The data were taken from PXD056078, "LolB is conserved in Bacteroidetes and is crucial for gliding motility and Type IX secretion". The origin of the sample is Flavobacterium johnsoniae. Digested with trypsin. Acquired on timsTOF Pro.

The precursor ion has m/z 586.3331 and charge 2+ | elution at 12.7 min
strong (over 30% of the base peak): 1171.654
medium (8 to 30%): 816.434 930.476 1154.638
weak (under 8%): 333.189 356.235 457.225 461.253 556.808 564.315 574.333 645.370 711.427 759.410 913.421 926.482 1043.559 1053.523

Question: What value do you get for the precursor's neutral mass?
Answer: 1170.652 Da [(m/z − 1.00728) × 2].

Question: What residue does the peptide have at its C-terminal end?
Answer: Arginine, written R.

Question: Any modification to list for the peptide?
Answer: No, none.

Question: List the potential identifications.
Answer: KINGNALQSAR (confident)

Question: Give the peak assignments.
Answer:
m/z 333.189: y3 +SAR
m/z 461.253: y4 +Q
m/z 574.333: y5 +L
m/z 645.370: y6 +A
m/z 759.410: y7 +N
m/z 816.434: y8 +G
m/z 930.476: y9 +N
m/z 1043.559: y10 +I
m/z 356.235: b3 +KIN
m/z 711.427: b7
m/z 457.225: y9-NH3 2+
m/z 1171.654: prec

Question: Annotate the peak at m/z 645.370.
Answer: The peak at m/z 645.370 belongs to y6, i.e. the last 6 residues (ALQSAR), charge 1+.